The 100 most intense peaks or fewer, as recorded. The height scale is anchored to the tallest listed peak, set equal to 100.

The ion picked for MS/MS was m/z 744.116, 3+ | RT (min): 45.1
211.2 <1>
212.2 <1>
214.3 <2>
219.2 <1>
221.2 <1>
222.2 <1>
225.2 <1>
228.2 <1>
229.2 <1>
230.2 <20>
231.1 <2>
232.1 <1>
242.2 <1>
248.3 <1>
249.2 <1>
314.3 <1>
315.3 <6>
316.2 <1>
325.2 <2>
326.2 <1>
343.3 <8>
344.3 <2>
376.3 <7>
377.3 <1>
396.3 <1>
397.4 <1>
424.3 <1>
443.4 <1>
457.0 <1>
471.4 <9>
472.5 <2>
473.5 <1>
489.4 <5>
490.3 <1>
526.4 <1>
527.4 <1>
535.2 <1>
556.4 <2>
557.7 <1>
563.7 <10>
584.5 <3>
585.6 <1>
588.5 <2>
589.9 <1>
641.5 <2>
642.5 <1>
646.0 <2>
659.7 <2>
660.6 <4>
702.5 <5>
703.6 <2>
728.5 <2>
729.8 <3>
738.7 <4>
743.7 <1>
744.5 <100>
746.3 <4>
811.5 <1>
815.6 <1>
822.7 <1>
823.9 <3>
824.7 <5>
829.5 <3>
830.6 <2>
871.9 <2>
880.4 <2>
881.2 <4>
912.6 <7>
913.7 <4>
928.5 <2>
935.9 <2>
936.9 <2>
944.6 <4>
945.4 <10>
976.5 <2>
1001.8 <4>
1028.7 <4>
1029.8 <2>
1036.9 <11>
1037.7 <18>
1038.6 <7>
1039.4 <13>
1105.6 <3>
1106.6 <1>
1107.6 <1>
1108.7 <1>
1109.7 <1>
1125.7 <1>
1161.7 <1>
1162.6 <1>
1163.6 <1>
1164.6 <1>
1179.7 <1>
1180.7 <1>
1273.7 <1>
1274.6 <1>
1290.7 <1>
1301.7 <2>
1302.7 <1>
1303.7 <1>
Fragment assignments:
376.3: y1 +K[TMT6plex]
489.4: y2 +L
588.5: y3 +V
702.5: y4 +N
815.6: y5 +I
912.6: y6 +P
1125.7: y8 +GR
563.7: y8++
823.9: y13++
880.4: y14++ +I
944.6: y15++ +Q
343.3: b1 +[TMT6plex]-I
471.4: b2 +Q
584.5: b3 +I
641.5: b4 +G
728.5: b5 +S
829.5: b6 +T
976.5: b7 +F
1105.6: b8 +E
1162.6: b9 +G
659.7: b10++ +R
928.5: b15++
1108.7: y8-NH3
811.5: b6-H2O
1301.7: b10-NH3
315.3: a1
443.4: a2
556.4: a3
377.3: y1 13C
472.5: b2 13C
490.3: y2 13C
585.6: b3 13C
642.5: b4 13C
703.6: y4 13C
830.6: b6 13C
913.7: y6 13C
1106.6: b8 13C
1109.7: y8-NH3 13C
1163.6: b9 13C
1302.7: b10-NH3 13C
Peptide call: [TMT6plex]-IQIGSTFEGRPINVLK[TMT6plex] - 99%
Chemical formula: C96[13C]8H174N24[15N]2O27; Calculated monoisotopic mass: 2229.3251 Da; Bond coverage: 15 of 15; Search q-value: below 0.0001; Source protein: Carboxypeptidase A1 (Cpa1, Q7TPZ8); Position in protein: 146-161; Organism: Mus musculus; Observed mass: 2229.326 Da

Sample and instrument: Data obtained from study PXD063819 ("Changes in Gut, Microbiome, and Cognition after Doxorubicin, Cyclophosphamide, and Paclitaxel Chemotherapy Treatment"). The sample analysed here came from Mus musculus. Mice were treated with chemotherapy (doxorubicin, cyclophosphamide and paclitaxel) to relate intestinal inflammation, gut microbiome changes and cognitive changes. Proteins were quantified in one TMT multiplex combining treated and control samples, split into basic-pH super-fractions. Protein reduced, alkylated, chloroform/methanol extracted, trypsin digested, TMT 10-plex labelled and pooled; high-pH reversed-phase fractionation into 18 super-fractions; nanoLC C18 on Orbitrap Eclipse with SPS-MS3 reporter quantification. Enzyme: trypsin. MS instrument: Orbitrap Eclipse. Fragment m/z values are accurate only to about 0.5.